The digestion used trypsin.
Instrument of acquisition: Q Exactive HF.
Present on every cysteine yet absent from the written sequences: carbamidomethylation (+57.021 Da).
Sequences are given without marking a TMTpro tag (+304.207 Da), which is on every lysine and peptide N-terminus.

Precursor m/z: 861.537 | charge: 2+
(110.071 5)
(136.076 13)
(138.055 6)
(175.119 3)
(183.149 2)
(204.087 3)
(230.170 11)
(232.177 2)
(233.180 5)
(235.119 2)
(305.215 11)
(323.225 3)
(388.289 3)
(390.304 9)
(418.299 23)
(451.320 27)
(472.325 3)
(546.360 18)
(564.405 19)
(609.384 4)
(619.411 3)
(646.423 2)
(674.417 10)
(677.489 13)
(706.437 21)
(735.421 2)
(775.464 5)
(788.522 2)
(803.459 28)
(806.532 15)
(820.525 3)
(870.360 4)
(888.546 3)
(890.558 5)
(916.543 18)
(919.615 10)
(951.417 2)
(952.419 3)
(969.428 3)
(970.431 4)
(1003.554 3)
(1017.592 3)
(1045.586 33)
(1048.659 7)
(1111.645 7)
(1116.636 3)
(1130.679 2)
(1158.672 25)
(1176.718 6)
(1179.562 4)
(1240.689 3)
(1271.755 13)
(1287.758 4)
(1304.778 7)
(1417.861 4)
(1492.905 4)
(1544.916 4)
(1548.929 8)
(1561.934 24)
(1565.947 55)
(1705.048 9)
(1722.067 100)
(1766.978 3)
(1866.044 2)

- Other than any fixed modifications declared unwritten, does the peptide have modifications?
  None.

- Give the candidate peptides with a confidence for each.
  #1 LQQEIEILK	0.99

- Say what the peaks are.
  cleaved tag: 305.22
a1: 390.30
b1: 418.30
y1: 451.32
b2: 546.36
y2: 564.41
a3: 646.42
b3: 674.42
y3: 677.49
a4: 775.46
y4-H2O: 788.52
b4: 803.46
y4: 806.53
a5: 888.55
b5: 916.54
y5: 919.62
a6: 1017.59
b6: 1045.59
y6: 1048.66
a7: 1130.68
b7: 1158.67
y7: 1176.72
b8: 1271.76
y8-NH3: 1287.76
y8: 1304.78
precursor: 1722.07

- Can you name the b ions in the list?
  b1, b2, b3, b4, b5, b6, b7 and b8.

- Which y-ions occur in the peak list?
  y1, y2, y3, y4, y5, y6, y7 and y8.

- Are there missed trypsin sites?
  No.